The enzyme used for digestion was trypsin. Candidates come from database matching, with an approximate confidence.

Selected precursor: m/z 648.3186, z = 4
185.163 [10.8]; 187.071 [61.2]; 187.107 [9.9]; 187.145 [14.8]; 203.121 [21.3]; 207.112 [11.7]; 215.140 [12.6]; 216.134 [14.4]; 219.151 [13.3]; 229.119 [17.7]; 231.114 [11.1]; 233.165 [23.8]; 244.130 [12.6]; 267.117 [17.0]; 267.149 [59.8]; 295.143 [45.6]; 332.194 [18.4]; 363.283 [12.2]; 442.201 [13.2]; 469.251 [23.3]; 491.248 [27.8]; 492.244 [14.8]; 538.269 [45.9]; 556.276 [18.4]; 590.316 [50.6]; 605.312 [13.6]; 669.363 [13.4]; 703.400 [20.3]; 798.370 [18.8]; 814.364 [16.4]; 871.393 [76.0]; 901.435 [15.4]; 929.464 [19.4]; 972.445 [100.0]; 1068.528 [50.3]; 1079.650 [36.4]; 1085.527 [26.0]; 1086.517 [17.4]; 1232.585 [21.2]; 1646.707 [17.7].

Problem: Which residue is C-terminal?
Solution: K = lysine.

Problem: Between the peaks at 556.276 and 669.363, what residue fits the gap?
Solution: The observed gap, 113.087, agrees with the residue mass of leucine or isoleucine (L/I), 113.084.

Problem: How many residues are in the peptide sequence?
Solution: 22 residues long.

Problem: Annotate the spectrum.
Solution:
332.194 y3+ +GQK
469.251 y4+ +H
814.364 y7+ +TDE
871.393 y8+ +G
972.445 y9+ +T
1085.527 y10+ +L
1232.585 y11+ +F
1068.528 y19++
556.276 b4+
669.363 b5+ +L
492.244 b8++ +QGE
538.269 b4-H2O+
187.071 int. GE
187.145 int. TL-CO
215.140 int. TL
229.119 int. EV
267.149 int. FF-CO
295.143 int. FF
1086.517 y10+ M+1

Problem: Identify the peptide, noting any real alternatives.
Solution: KYYTLQGEEVFFLTGTDEHGQK
Posterior probability: 99%

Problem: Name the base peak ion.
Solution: The annotation at m/z 972.445 is y9+, which stands for the last 9 residues (TGTDEHGQK), charge 1+.

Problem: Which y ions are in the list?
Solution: y3, y4, y7, y8, y9, y10, y11 and y19.